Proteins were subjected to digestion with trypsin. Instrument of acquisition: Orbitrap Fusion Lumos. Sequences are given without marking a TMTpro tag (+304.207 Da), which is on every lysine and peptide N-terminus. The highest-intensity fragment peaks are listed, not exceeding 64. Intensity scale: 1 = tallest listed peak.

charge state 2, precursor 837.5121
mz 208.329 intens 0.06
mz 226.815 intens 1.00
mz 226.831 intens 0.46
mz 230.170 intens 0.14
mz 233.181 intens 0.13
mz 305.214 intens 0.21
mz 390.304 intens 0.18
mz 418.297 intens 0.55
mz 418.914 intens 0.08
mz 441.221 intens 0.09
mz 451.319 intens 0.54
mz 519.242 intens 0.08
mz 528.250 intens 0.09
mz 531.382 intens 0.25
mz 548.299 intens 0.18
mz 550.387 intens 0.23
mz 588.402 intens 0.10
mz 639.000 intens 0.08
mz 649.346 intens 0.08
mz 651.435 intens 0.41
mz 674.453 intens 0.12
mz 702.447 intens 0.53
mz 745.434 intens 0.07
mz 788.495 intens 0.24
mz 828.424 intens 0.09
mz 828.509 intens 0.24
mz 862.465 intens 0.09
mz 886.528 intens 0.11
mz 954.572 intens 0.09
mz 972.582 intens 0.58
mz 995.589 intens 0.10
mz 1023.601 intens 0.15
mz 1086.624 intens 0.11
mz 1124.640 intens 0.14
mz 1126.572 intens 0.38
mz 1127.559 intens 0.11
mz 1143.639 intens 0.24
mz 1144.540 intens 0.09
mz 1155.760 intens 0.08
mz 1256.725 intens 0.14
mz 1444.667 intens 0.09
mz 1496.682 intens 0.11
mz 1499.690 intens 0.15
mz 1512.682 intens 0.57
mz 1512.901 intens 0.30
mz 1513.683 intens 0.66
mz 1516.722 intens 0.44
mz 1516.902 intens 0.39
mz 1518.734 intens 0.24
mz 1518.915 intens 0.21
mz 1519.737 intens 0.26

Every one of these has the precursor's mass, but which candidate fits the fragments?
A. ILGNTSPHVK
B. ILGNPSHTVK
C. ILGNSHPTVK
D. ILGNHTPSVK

Selected: B, ILGNPSHTVK. The b and y ion matches total 11 for A, 15 for B, 13 for C and 11 for D.

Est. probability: 99%
What each peak is: 972.582 [y6], 418.297 [b1], 451.319 [y1], 702.447 [b4], 651.435 [y3], 531.382 [b2], 788.495 [y4], 828.509 [precursor-H2O 2+], 1143.639 [y8], 550.387 [y2], 305.214 [intact tag], 390.304 [a1], 1023.601 [b7], 1256.725 [y9], 1124.640 [b8], 674.453 [a4], 1086.624 [y7], 886.528 [b6], 588.402 [b3], 995.589 [a7], 954.572 [y6-H2O]